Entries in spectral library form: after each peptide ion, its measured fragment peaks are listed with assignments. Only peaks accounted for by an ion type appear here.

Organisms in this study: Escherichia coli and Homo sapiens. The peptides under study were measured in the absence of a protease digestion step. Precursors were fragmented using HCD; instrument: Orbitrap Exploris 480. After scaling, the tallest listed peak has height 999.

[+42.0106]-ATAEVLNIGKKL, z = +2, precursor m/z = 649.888
(145.097 226) (internal TA-CO)
(155.082 79) (internal TA-H2O)
(173.092 347) (internal TA)
(186.124 298) (internal GK)
(187.109 70) (a2)
(197.092 681) (b2-H2O)
(200.139 155) (internal LN-CO)
(201.087 277) (internal AE)
(215.103 670) (b2)
(228.134 201) (internal LN)
(260.197 400) (y2)
(268.129 897) (b3-H2O)
(286.140 789) (b3)
(299.207 103) (internal IGK)
(302.135 382) (internal TAE)
(314.218 158) (internal GKK)
(327.204 91) (internal VLN)
(388.292 128) (y3)
(397.171 246) (b4-H2O)
(415.182 956) (b4)
(427.302 80) (y4-H2O)
(445.314 396) (y4)
(507.323 108) (y9 2+)
(514.250 518) (b5)
(542.841 173) (y10 2+)
(558.398 226) (y5)
(593.363 288) (y11 2+)
(627.333 145) (b6)
(640.878 118) (precursor-H2O 2+)
(672.442 625) (y6)
(785.526 999) (y7)
(854.470 120) (b8)
(884.594 901) (y8)
(995.628 142) (y9-H2O)
(1013.636 950) (y9)
(1084.675 462) (y10)
(1185.721 83) (y11)
Conf.: near certain, 99%

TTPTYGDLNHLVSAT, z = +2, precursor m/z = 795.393
(110.071 489) (Imm-H)
(120.066 267) (y1)
(136.076 393) (Imm-Y)
(173.092 158) (y2-H2O)
(175.108 999) (a2)
(191.103 198) (y2)
(203.103 635) (b2)
(260.124 424) (y3-H2O)
(278.135 138) (y3)
(534.217 174) (internal PTYGD)
(627.347 186) (y6)
(685.342 171) (y13-H2O 2+)
(694.347 561) (y13 2+)
(741.393 118) (y7)
(854.473 124) (y8)
(969.501 108) (y9)
(1026.525 464) (y10)
(1189.586 494) (y11)
(1290.635 278) (y12)
(1312.657 112) (b12)
(1387.689 510) (y13)
Conf.: near certain, 99%

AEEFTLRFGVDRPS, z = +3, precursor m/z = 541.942
(120.081 326) (Imm-F)
(173.092 660) (a2)
(187.144 32) (internal TL-CO)
(201.087 397) (b2)
(203.102 82) (y2)
(215.140 27) (internal TL)
(221.128 24) (internal FT-CO)
(231.112 28) (internal FT-H2O)
(249.124 48) (internal FT)
(330.130 50) (b3)
(359.204 115) (y3)
(467.248 62) (y8 2+)
(474.229 43) (y4)
(523.791 123) (y9 2+)
(573.299 32) (y5)
(574.315 337) (y10 2+)
(630.321 89) (y6)
(638.843 33) (y11-H2O 2+)
(647.849 523) (y11 2+)
(703.366 159) (y12-H2O 2+)
(712.370 999) (y12 2+)
(767.888 85) (y13-H2O 2+)
(776.893 179) (y13 2+)
(777.391 257) (y7)
(916.461 37) (y8-NH3)
(1029.547 27) (y9-NH3)
Conf.: near certain, 99%

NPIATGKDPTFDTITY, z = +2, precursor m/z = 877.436
(120.081 999) (Imm-F)
(136.076 769) (Imm-Y)
(182.081 211) (y1)
(212.103 283) (b2)
(283.129 543) (y2)
(308.161 248) (b3-NH3)
(325.188 664) (b3)
(396.224 324) (b4)
(670.825 282) (b13-H2O 2+)
(679.834 193) (b13 2+)
(797.422 304) (b8)
(820.422 607) (y15 2+)
(1257.615 247) (b12)
(1358.661 307) (b13)
Conf.: near certain, 99%